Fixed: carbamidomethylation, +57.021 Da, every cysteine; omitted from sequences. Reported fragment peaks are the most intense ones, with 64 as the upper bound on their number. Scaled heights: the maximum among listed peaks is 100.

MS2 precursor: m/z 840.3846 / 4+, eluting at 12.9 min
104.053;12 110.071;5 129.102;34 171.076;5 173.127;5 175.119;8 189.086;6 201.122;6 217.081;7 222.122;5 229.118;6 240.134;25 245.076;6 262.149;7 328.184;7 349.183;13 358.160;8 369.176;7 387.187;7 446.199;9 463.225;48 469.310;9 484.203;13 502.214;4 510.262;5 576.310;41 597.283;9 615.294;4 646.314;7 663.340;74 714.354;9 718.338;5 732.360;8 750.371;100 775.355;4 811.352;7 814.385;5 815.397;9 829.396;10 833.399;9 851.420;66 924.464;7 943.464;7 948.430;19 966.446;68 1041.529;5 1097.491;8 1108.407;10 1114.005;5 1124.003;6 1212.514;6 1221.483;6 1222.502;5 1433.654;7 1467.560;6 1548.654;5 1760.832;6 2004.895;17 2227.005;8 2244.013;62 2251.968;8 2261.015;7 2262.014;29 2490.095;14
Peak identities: y1 at 175.119 | y2 at 262.149 | y3 at 349.183 | y4 at 463.225 | y5 at 576.310 | y6 at 663.340 | y7 at 750.371 | y8 at 851.420 | y9 at 966.446 | y10 at 1097.491 | y11 at 1212.514 | b3 at 387.187 | b4 at 502.214 | b5 at 615.294 | b6 at 714.354 | b7 at 829.396 | b9 at 1041.529 | b20 at 2262.014 | y4-NH3 at 446.199 | y6-NH3 at 646.314 | y7-H2O at 732.360 | y8-H2O at 833.399 | y9-H2O at 948.430 | b2-H2O at 240.134 | b3-H2O at 369.176 | b4-H2O at 484.203 | b5-H2O at 597.283 | b8-H2O at 924.464 | b14-H2O 2+ at 814.385 | b17-NH3 2+ at 943.464 | b20-H2O at 2244.013 | b22-H2O at 2490.095 | int(TS-H2O) at 171.076 | int(SL-CO) at 173.127 | int(TS) at 189.086 | int(SL) at 201.122 | int(SE) at 217.081 | int(DL) at 229.118 | int(ED) at 245.076 | int(DLV) at 328.184 | int(EDL) at 358.160 | M immonium at 104.053 | H immonium at 110.071
Peptide candidates:
1. EKEDLVDLVLCHHGLGSEDDMDTSSLNSSR - secure
Molecular formula: C136H220N40O55S2 | Theoretical neutral mass: 3357.5089 Da | Precursor error: +0.1 ppm | Backbone bonds with an ion: 17 of 29 | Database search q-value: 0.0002 | Order not shown by the fragments: E1-E3, L8-V9, L10-D19

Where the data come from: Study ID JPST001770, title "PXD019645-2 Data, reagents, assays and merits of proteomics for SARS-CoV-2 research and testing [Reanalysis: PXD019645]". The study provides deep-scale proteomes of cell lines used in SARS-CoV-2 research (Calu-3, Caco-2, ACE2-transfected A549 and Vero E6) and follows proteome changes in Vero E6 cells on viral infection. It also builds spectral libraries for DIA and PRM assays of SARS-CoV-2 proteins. Cleaved with trypsin. MS instrument: Orbitrap Fusion Lumos.